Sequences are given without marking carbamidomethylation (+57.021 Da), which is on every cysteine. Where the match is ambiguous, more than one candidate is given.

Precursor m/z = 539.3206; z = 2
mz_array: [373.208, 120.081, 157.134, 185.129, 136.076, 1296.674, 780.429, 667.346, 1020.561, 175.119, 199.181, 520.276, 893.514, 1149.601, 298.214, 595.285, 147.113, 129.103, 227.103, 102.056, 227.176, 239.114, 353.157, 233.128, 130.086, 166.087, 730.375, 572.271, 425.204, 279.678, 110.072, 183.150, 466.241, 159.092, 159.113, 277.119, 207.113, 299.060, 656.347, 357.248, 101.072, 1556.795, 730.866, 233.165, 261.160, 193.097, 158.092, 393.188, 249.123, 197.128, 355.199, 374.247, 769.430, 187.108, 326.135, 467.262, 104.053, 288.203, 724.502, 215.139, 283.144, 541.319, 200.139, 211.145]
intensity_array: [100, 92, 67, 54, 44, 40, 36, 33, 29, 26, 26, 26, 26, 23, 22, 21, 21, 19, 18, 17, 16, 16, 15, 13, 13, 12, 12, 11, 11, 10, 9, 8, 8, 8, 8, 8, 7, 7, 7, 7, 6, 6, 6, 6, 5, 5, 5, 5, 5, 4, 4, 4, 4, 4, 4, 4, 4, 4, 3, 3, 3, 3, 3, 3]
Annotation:
147.11 → y1
373.21 → y3
520.28 → y4
667.35 → y5
780.43 → y6
893.51 → y7
185.13 → b2
298.21 → b3
129.10 → y1-H2O
130.09 → y1-NH3
355.20 → y3-H2O
157.13 → a2
199.18 → int. LL-CO
227.10 → int. PE
227.18 → int. LL
233.17 → int. LF-CO
261.16 → int. LF
374.25 → int. LLF
102.06 → Imm-E
120.08 → Imm-F
Leading candidate: ALLLFFPEK
Certainty: 99%
Runners-up: none found
PTMs: none
Calculated monoisotopic mass: 1076.6270 Da
Precursor error: -0.3 ppm
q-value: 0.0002
Taxon: Trypanosoma brucei
Precursor neutral mass: 1076.627 Da
Order not fixed by the main ion series: A1-L2, P7-E8

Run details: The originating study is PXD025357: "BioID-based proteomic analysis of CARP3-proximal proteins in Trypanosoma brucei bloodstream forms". The specimen is from Trypanosoma brucei. Protease: trypsin. Which instrument? Q Exactive. Charge deconvolution was applied to those fragments whose charge was readable.